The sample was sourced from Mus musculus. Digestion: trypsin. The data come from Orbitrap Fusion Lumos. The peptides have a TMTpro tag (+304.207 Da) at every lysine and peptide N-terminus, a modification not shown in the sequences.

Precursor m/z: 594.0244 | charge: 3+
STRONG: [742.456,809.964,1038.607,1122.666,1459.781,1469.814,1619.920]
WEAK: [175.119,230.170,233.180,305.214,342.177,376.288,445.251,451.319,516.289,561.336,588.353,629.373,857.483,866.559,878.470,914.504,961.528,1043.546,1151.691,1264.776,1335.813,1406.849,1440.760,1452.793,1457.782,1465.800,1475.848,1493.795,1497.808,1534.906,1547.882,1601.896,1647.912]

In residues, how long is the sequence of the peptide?
A total of 11 residues.

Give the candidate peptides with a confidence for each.
KEGDLLAAQAR
Confidence: 99%

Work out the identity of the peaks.
175.119 y1 | 305.214 intact tag | 342.177 int. AAQA | 445.251 y4 | 516.289 y5 | 588.353 prec-17^3+ | 629.373 y6 | 742.456 y7 | 857.483 y8 | 866.559 b2 | 914.504 y9 | 1038.607 b4 | 1043.546 y10 | 1151.691 b5 | 1264.776 b6 | 1335.813 b7 | 1406.849 b8 | 1534.906 b9

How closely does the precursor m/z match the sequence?
Error +0.8 ppm vs. calculated m/z 594.0239.

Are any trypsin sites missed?
No cut occurred after K1, so the count is 1.